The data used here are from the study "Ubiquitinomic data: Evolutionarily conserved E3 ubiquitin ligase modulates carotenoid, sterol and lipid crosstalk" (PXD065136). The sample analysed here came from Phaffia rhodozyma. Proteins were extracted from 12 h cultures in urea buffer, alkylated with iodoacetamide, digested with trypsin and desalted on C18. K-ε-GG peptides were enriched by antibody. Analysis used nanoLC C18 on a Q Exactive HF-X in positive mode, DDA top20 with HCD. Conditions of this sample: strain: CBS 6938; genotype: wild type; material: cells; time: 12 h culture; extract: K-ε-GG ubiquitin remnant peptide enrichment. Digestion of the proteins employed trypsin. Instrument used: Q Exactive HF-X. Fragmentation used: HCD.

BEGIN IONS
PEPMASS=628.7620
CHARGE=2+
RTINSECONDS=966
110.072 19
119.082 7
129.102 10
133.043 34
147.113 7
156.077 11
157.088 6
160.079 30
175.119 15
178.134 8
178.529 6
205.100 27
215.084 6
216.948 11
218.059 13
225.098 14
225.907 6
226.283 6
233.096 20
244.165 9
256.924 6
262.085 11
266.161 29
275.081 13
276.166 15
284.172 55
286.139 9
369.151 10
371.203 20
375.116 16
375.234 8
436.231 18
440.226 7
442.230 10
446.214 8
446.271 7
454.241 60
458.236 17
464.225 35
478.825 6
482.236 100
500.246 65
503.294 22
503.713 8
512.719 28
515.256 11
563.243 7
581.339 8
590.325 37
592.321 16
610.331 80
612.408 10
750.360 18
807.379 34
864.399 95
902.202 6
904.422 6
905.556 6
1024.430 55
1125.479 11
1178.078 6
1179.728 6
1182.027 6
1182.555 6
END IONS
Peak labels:
m/z 175.119: y1+ +R
m/z 276.166: y2+ +T
m/z 375.234: y3+ +V
m/z 446.271: y4+ +A
m/z 503.294: y5+ +G
m/z 590.325: y6+ +S
m/z 750.360: y7+ +C[Carbamidomethyl]
m/z 807.379: y8+ +G
m/z 864.399: y9+ +G
m/z 1024.430: y10+ +C[Carbamidomethyl]
m/z 512.719: y10++
m/z 1125.479: y11+ +T
m/z 563.243: y11++
m/z 233.096: b2+ +MT
m/z 503.713: y10-H2O++
m/z 215.084: b2-H2O+
m/z 375.116: b3-H2O+
m/z 205.100: a2+
m/z 275.081: int(C[Carbamidomethyl]GG)
m/z 133.043: imm(C(cam))
Best candidate: MTC[Carbamidomethyl]GGC[Carbamidomethyl]SGAVTR (confidence 0.99)
Modifications: carbamidomethylation on C3 and carbamidomethylation on C6
Chemical formula: C46H81N17O18S3
Explained intensity: 38%
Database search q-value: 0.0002
From protein: Copper chaperone (A0A0F7SGH8)
Taxon: Phaffia rhodozyma